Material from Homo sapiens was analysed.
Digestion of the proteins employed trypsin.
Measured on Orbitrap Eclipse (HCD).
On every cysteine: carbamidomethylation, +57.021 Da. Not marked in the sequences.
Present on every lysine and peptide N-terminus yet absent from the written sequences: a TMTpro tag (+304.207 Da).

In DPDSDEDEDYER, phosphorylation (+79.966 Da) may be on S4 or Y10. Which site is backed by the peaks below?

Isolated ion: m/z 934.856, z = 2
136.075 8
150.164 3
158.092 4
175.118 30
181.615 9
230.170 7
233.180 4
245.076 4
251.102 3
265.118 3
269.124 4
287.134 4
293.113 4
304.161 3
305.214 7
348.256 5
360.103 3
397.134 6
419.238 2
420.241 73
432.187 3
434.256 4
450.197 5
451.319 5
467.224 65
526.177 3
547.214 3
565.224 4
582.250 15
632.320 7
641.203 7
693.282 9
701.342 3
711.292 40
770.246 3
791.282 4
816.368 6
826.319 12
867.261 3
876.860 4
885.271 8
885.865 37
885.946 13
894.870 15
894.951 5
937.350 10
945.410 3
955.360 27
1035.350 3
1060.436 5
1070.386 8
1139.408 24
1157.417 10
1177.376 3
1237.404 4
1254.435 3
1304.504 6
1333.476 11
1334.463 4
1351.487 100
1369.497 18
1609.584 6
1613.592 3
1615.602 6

The modification lies on S4, hence DPDS[+79.9663]DEDEDYER. Compatible with y3 at 467.224, y5 at 711.292 and y7 at 955.360: S4. Not compatible: Y10.

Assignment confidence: 0.99
Interpreted peaks: 175.118 [y1 +R], 304.161 [y2 +E], 467.224 [y3 +Y], 582.250 [y4 +D], 711.292 [y5 +E], 826.319 [y6 +D], 955.360 [y7 +E], 1070.386 [y8 +D], 420.241 [b1 +D], 632.320 [b3 +PD], 158.092 [y1-NH3], 287.134 [y2-NH3], 450.197 [y3-NH3], 565.224 [y4-NH3], 693.282 [y5-H2O], 937.350 [y7-H2O], 1139.408 [y9-H3PO4], 1254.435 [y10-H3PO4], 1351.487 [y11-H3PO4], 701.342 [b4-H3PO4], 816.368 [b5-H3PO4], 945.410 [b6-H3PO4], 1060.436 [b7-H3PO4], 1304.504 [b9-H3PO4], 885.865 [p-H3PO4²⁺], 245.076 [int(DE)], 265.118 [int(YE-CO)], 293.113 [int(YE)], 360.103 [int(DED)], 136.075 [imm. Y], 305.214 [cleaved tag]